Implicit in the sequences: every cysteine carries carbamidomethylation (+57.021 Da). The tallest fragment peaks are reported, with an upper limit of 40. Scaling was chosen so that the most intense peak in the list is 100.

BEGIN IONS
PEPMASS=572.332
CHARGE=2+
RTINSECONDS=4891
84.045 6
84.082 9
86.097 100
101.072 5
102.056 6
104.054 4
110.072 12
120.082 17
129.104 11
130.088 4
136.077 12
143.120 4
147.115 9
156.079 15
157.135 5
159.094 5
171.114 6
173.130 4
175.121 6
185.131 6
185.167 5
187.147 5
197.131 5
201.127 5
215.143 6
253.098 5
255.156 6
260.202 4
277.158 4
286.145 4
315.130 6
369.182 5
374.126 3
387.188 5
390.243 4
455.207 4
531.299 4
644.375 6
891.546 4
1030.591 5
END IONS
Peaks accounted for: 86.097 imm L/I, 110.072 imm H, 136.077 imm Y, 143.120 a2, 156.079 y1, 171.114 b2, 187.147 internal TI-28, 197.131 internal TI-18, 215.143 internal TI, 277.158 internal IY, 286.145 b3, 369.182 b4-18, 387.188 b4, 390.243 internal IIY, 531.299 y4, 644.375 y5
Peptide: IGDTIIYLVH, probability 99%
Mods: none
Elemental formula: C54H86N12O15
Backbone bonds with an ion: 6 of 9
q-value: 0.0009
Precursor neutral mass: 1142.649 Da

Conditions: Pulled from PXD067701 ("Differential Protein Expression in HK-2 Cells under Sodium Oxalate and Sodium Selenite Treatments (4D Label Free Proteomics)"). Sample: Homo sapiens. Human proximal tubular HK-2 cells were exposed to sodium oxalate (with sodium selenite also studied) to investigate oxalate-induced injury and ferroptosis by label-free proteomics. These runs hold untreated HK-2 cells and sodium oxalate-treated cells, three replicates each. Sample details: strain: HK-2; material: cells. Digestion protease: trypsin. Spectra were recorded on Q Exactive using HCD fragmentation.